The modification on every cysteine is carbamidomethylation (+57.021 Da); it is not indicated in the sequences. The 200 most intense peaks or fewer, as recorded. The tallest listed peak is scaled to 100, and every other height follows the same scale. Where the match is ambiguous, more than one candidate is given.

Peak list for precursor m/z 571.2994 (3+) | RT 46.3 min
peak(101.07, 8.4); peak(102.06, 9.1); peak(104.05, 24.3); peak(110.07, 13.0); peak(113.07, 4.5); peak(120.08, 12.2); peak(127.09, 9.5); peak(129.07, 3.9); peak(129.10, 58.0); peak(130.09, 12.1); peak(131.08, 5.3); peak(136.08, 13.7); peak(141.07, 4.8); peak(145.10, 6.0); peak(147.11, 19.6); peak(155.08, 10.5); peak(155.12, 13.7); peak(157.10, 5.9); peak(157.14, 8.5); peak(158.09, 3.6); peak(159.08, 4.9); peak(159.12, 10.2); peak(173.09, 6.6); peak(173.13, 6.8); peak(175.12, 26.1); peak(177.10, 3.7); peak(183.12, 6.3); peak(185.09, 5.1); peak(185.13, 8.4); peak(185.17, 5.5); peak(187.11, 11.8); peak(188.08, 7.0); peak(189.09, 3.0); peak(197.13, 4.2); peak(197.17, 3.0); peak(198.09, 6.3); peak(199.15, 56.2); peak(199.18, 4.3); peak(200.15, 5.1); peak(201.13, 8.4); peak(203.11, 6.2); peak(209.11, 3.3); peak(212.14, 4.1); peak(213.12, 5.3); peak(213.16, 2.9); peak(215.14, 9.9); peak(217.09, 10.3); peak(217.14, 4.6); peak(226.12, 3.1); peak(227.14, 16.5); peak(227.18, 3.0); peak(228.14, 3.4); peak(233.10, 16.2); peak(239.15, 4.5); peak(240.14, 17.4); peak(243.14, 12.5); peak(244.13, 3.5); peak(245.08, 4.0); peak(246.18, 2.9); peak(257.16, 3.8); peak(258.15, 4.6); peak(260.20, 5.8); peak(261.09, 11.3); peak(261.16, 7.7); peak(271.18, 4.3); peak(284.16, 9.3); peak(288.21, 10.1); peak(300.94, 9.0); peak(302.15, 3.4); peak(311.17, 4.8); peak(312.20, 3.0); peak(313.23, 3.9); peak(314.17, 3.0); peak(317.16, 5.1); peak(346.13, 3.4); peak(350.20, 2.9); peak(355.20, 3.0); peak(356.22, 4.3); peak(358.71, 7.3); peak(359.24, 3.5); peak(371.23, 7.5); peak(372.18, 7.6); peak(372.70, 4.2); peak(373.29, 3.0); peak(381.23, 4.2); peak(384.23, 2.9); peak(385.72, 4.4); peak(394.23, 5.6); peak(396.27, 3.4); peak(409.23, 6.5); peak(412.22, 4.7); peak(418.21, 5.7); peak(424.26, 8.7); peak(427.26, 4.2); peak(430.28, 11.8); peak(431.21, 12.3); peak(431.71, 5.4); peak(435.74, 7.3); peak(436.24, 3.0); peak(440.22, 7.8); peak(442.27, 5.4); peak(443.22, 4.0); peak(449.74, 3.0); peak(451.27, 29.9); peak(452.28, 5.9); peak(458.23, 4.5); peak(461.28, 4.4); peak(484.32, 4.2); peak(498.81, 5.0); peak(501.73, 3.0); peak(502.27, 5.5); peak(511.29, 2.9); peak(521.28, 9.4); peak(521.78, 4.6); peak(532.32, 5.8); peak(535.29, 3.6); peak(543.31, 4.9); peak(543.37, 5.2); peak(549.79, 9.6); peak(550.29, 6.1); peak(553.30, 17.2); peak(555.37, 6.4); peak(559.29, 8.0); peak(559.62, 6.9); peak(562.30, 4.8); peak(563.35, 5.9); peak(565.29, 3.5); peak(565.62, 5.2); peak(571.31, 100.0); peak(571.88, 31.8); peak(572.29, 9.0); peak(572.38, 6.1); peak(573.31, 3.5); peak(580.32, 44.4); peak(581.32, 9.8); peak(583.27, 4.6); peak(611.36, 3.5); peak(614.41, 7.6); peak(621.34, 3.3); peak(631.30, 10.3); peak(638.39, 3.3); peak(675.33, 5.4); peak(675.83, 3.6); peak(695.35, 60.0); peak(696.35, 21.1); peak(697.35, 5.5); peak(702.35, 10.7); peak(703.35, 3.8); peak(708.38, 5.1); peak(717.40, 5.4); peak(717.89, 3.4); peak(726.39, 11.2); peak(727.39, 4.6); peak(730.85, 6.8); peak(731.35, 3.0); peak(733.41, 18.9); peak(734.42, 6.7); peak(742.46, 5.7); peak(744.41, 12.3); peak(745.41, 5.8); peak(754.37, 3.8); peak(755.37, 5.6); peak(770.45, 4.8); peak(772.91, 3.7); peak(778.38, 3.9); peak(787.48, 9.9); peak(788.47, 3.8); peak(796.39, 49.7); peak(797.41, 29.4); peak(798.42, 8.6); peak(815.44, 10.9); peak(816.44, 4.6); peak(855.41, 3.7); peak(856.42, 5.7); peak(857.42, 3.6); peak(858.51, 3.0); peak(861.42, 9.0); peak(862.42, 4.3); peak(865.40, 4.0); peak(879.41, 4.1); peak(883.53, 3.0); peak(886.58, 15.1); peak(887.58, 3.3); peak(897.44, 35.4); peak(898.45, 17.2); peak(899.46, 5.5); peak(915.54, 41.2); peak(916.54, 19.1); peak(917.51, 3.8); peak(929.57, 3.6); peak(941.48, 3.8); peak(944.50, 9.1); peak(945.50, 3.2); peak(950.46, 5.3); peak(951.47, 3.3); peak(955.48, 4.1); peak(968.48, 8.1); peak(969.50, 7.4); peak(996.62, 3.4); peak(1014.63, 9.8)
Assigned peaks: 102.06 immonium E, 104.05 immonium M, 136.08 immonium Y, 158.09 y1-17, 175.12 y1, 233.10 a2, 261.09 b2, 271.18 y2-17, 288.21 y2, 314.17 internal ELA, 346.13 internal TDE, 356.22 internal LEL, 371.23 internal EKL, 372.70 b6^2, 427.26 internal LELA, 440.22 y7-18^2, 449.74 b8-18^2, 451.27 y3, 452.28 y3 isotope, 484.32 internal KLEL, 502.27 b4, 562.30 y4-18, 565.29 parent-18^3, 565.62 parent-17^3, 580.32 y4, 581.32 y4 isotope, 695.35 y5, 696.35 y5 isotope, 697.35 y5 2nd isotope, 717.40 y12-18^2, 717.89 y12-17^2, 726.39 b6-18, 727.39 b6-18 isotope, 744.41 b6, 745.41 b6 isotope, 778.38 y6-18, 796.39 y6, 815.44 b7, 897.44 y7, 898.45 y7 isotope, 950.46 y8-18, 968.48 y8, 969.50 y8 isotope
Proposed peptide: MEKLELATTDEYIR - 0.99
Mods: none
Molecular formula: C74H122N18O26S
Calculated mass: 1710.8498 Da
Explained intensity: 30%
Bonds covered: 10 of 13
Organism: Brochothrix thermosphacta
Precursor neutral mass: 1710.876 Da
Order not fixed by the main ion series: M1-E2, K3-L4, E5-L6
Likely co-fragmented peptide: KGLQELNGEQALALAR (3+), giving 359.24 y3, 430.28 y4, 543.37 y5, 742.46 y7

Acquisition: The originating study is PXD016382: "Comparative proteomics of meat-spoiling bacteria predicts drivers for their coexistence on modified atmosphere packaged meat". Sample details: material: bacterial cells; medium: meat simulation medium; time: exponential growth phase. Proteolysis: trypsin. Data were collected with HCD fragmentation on Q Exactive HF-X.